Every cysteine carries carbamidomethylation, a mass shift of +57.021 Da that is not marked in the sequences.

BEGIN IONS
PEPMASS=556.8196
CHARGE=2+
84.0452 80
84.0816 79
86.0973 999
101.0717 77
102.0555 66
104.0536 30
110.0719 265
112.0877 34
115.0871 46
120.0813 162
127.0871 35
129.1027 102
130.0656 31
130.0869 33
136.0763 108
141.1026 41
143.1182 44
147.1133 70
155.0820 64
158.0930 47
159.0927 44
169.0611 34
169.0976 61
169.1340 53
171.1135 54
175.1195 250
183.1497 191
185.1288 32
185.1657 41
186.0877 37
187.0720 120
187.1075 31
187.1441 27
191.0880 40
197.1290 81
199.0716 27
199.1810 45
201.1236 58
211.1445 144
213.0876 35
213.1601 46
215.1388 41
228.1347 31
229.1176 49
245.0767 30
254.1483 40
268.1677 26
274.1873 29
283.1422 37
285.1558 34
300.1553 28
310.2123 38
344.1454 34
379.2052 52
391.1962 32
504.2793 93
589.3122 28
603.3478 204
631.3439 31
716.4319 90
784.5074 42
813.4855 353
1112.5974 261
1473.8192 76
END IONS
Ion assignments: {"175.1195": "y1", "391.1962": "y3", "504.2793": "y4", "603.3478": "y5", "716.4319": "y6", "813.4855": "y7", "187.0720": "b2", "300.1553": "b3", "158.0930": "y1-17", "169.0611": "b2-18", "102.0555": "a1", "143.1182": "int GL-28", "171.1135": "int GL", "183.1497": "int LP-28", "185.1657": "int LV-28", "187.1441": "int LT-28", "197.1290": "int LT-18", "211.1445": "int LP", "213.1601": "int LV", "215.1388": "int LT", "268.1677": "int GLP", "310.2123": "int PLV", "84.0452": "imm(E-18)", "86.0973": "imm(L/I)", "112.0877": "imm(R-17)"}
Leading candidate: EGLPLVLTDR - near certain, 99%
Molecular formula: C49H85N13O16 | Share of listed intensity explained: 57% | Bond coverage: 7 of 9 | Species: Streptomyces rimosus | Stretches of unproven order: E1-G2, T8-D9

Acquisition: The sample was sourced from Streptomyces rimosus subsp. rimosus. Recorded for this sample: material: cells. Proteolytic enzyme: trypsin. Instrument used: Q Exactive HF. Peaks come from MaxQuant's processed lists, in which most multiply charged fragments are given as 1+.